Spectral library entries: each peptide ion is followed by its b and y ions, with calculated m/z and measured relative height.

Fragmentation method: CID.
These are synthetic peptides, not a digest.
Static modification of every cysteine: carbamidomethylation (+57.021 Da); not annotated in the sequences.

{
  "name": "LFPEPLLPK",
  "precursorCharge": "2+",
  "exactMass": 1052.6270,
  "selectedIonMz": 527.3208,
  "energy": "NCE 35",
  "Mz": [261.160,358.213,397.245,470.334,567.386,584.308,696.429,697.392,793.482,940.550],
  "rel": [11.00,2.00,2.00,100.00,12.00,20.00,4.00,2.00,28.00,1.00],
  "ion": ["b2","b3","y7²⁺","y4","y5","b5","y6","b6","y7","y8"]
}

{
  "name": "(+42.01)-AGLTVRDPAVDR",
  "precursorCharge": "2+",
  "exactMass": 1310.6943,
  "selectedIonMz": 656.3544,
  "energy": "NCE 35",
  "Mz": [385.208,557.304,640.378,672.331,755.405,923.495,1022.563,1137.590],
  "rel": [1.00,100.00,2.00,2.00,100.00,2.00,3.00,13.00],
  "ion": ["b4","y5","b6","y6","b7","b9","b10","b11"]
}

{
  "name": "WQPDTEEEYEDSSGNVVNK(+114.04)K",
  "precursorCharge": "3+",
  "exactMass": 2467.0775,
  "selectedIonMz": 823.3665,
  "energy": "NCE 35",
  "Mz": [315.145,389.251,408.240,436.751,480.267,503.294,523.783,527.225,581.297,602.362,628.273,645.818,701.430,727.350,757.315,791.871,815.473,856.392,872.495,886.358,920.913,959.527,971.437,1015.400,1028.951,1046.559,1077.477,1141.506,1161.586,1178.464,1290.628,1307.506,1422.533,1453.692,1582.734,1711.777],
  "rel": [100.00,5.00,2.00,1.00,2.00,21.00,5.00,1.00,4.00,30.00,2.00,4.00,9.00,6.00,5.00,6.00,3.00,8.00,12.00,3.00,5.00,7.00,14.00,9.00,15.00,11.00,24.00,2.00,15.00,3.00,4.00,3.00,2.00,4.00,1.00,1.00],
  "ion": ["b2","y2","y6²⁺","y7²⁺","y8²⁺","y3","y9²⁺","b4","y10²⁺","y4","b5","y11²⁺","y5","y12²⁺","b6","y13²⁺","y6","y14²⁺","y7","b7","y15²⁺","y8","y16²⁺","b8","y17²⁺","y9","y18²⁺","y19²⁺","y10","b9","y11","b10","b11","y12","y13","y14"]
}

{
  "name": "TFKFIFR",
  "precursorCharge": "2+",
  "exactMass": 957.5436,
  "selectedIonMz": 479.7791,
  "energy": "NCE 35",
  "Mz": [175.119,249.123,322.187,355.721,377.218,392.723,429.255,435.271,524.287,582.340,637.371,710.435,784.439,857.503],
  "rel": [9.00,10.00,10.00,66.99,5.00,1.00,16.00,32.01,11.00,100.00,5.00,66.99,4.00,1.00],
  "ion": ["y1","b2","y2","y5²⁺","b3","b6²⁺","y6²⁺","y3","b4","y4","b5","y5","b6","y6"]
}